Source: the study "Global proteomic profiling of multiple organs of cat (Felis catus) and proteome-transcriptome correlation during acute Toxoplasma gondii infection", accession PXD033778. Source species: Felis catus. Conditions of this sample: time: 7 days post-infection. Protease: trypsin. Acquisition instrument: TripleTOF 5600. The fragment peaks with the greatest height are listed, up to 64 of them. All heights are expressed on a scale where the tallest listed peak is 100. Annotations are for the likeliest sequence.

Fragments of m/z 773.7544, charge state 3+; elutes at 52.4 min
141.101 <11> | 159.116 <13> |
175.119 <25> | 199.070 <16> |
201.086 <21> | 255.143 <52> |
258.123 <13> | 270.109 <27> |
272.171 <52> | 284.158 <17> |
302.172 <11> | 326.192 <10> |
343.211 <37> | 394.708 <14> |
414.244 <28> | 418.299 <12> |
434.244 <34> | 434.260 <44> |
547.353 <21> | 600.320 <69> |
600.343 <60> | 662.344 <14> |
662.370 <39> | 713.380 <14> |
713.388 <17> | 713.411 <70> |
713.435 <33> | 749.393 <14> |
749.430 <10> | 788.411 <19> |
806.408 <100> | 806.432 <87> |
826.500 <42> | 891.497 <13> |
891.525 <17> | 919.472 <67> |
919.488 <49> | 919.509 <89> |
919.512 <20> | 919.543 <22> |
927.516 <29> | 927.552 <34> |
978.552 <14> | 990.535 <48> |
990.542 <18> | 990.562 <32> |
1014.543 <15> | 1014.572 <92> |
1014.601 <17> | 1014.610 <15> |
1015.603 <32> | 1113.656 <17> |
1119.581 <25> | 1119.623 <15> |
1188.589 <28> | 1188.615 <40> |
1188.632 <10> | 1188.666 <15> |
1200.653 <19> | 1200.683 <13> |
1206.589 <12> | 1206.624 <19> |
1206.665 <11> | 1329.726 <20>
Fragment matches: 175.119 is y(1) +R; 272.171 is y(2) +P; 343.211 is y(3) +A; 414.244 is y(4) +A; 600.320 is y(5) +W; 713.411 is y(6) +I; 826.500 is y(7) +L; 927.552 is y(8) +T; 1014.572 is y(9) +S; 1113.656 is y(10) +V; 1200.683 is y(11) +S; 1329.726 is y(12) +E; 434.260 is b(1) +(itraq8)-E; 662.370 is b(3) +LD; 749.393 is b(4) +S; 806.408 is b(5) +G; 919.509 is b(6) +L; 990.542 is b(7) +A; 1119.581 is b(8) +E; 1206.624 is b(9) +S; 255.143 is y(2)-17; 788.411 is b(5)-18; 1188.615 is b(9)-18; 201.086 is internal AE; 258.123 is internal WA; 302.172 is internal STL
Ranked matches: {"(itraq8)-ELDSGLAESVSTLIWAAPR": "99%"}
Formula: C96[13C]7H167N26[15N]O33
Precursor mass error: -0.5 ppm
Protein match: IST1 homolog (IST1, A0ABI7WBL2)
Protein's organism: Felis catus